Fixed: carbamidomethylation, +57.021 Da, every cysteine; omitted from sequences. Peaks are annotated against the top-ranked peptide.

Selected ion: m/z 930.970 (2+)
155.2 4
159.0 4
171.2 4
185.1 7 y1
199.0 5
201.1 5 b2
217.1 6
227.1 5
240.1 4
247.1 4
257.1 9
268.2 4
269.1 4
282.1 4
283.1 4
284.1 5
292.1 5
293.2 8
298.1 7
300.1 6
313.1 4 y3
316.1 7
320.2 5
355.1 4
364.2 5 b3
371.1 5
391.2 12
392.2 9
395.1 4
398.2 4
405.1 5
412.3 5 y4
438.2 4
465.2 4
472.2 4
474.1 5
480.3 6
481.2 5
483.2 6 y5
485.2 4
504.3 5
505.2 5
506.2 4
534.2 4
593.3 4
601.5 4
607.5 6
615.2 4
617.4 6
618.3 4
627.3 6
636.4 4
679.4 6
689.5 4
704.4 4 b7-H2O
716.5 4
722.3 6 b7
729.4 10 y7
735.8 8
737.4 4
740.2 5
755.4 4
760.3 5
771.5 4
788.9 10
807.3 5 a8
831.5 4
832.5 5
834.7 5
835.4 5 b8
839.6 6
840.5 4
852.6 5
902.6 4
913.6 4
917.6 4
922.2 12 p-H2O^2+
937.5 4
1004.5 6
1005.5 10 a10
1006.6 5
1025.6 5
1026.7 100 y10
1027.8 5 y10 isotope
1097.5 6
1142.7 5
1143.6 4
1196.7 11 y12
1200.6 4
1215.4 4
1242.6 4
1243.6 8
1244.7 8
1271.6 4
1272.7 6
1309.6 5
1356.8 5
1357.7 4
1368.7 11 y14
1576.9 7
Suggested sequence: AEYEGDGIPTVFVAVAGR[+10.0083]
Posterior probability: 0.99
Mods: a heavy SILAC label on R18 | Calculated mass: 1859.9293 Da | Protein match: Bifunctional phosphoribosylaminoimidazole carboxylase/phosphoribosylaminoimidazole succinocarboxamide synthetase (PAICS, P22234) | Precursor neutral mass: 1859.925 Da | Residues the ladder does not order: A1-E2, G5-D6, P9-V11, F12-V13, A16-G17

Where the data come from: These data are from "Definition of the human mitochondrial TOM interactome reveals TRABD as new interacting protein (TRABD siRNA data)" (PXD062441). Biological source: Homo sapiens. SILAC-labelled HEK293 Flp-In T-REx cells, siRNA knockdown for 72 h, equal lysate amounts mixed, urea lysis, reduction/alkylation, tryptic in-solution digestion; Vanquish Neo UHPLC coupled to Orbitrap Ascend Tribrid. Sample details: strain: HEK293 Flp-In T-REx; material: whole cell lysate; medium: SILAC DMEM high glucose with 10% dialyzed FBS; time: 72 h after siRNA transfection; silac mix: TRABD siRNA versus non-targeting siRNA. Digestion protease: trypsin. Acquisition details: instrument Orbitrap Ascend, fragmentation HCD. Fragments were measured at unit resolution, so match them within 0.5 m/z.